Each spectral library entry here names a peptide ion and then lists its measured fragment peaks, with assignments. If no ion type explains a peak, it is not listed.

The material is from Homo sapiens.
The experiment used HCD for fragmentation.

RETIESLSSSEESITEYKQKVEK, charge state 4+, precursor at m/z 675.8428
mz[102.06]=46 <imm. E>
mz[147.08]=28 <internal-SS-CO>
mz[173.13]=51 <internal-SL-CO>
mz[175.07]=26 <internal-SS>
mz[201.12]=27 <internal-SL>
mz[315.17]=41 <b5++>
mz[349.68]=127 <b6-H2O++>
mz[358.68]=100 <b6++>
mz[375.23]=24 <y3>
mz[387.20]=45 <b3>
mz[406.22]=128 <b7-H2O++>
mz[415.22]=65 <b7++>
mz[449.74]=94 <b8-H2O++>
mz[458.74]=145 <b8++>
mz[493.25]=26 <b9-H2O++>
mz[500.28]=150 <b4>
mz[595.63]=60 <y15+++>
mz[624.65]=59 <y16+++>
mz[629.32]=267 <b5>
mz[662.34]=32 <y17+++>
mz[671.34]=139 <precursor-H2O++++>
mz[671.59]=195 <precursor-NH3++++>
mz[698.35]=306 <b6-H2O>
mz[716.36]=587 <b6>
mz[741.39]=163 <y12++>
mz[796.91]=32 <y13-H2O++>
mz[805.92]=203 <y13++>
mz[829.44]=297 <b7>
mz[840.91]=20 <y14-NH3++>
mz[849.43]=409 <y14++>
mz[884.44]=38 <y15-NH3++>
mz[892.95]=569 <y15++>
mz[898.46]=62 <b8-H2O>
mz[916.48]=76 <b8>
mz[922.53]=24 <y7>
mz[927.46]=79 <y16-H2O++>
mz[936.46]=1000 <y16++>
mz[993.01]=65 <y17++>
mz[1036.52]=84 <y18++>
mz[1152.63]=34 <y9>
Estimated probability: 0.99

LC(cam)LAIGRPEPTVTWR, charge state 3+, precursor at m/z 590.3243
mz[133.04]=79 <imm. C(cam)>
mz[157.13]=146 <internal-LA-CO>
mz[158.09]=41 <y1-NH3>
mz[159.09]=201 <imm. W>
mz[171.11]=96 <internal-IG>
mz[173.13]=495 <internal-TV-CO>
mz[175.12]=219 <y1>
mz[183.11]=76 <internal-TV-H2O>
mz[185.13]=57 <internal-LA>
mz[199.11]=57 <internal-PT>
mz[201.12]=164 <internal-TV>
mz[246.13]=266 <a2>
mz[274.12]=445 <b2>
mz[344.17]=39 <y2-NH3>
mz[345.16]=68 <internal-C(cam)LA>
mz[387.21]=82 <b3>
mz[599.82]=216 <y10++>
mz[656.36]=229 <y11++>
mz[691.88]=708 <y12++>
mz[748.42]=1000 <y13++>
mz[759.42]=117 <y6>
mz[828.44]=343 <y14++>
mz[985.51]=171 <y8>
Estimated probability: 0.99

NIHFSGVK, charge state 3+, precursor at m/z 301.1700
mz[110.07]=449 <imm. H>
mz[120.08]=697 <imm. F>
mz[129.10]=655 <y1-H2O>
mz[130.09]=639 <y1-NH3>
mz[147.11]=871 <y1>
mz[152.10]=113 <y3++>
mz[200.14]=99 <a2>
mz[246.18]=332 <y2>
mz[247.63]=85 <b4-H2O++>
mz[248.12]=94 <b4-NH3++>
mz[251.15]=118 <internal-IH>
mz[256.63]=84 <b4++>
mz[257.14]=84 <internal-HF-CO>
mz[285.13]=135 <internal-HF>
mz[303.20]=1000 <y3>
mz[328.68]=159 <y6-H2O++>
mz[337.68]=829 <y6++>
mz[348.16]=101 <b3-NH3>
mz[372.22]=92 <y4-H2O>
mz[390.23]=278 <y4>
mz[495.24]=65 <b4-NH3>
mz[537.30]=330 <y5>
mz[674.36]=65 <y6>
Estimated probability: 0.90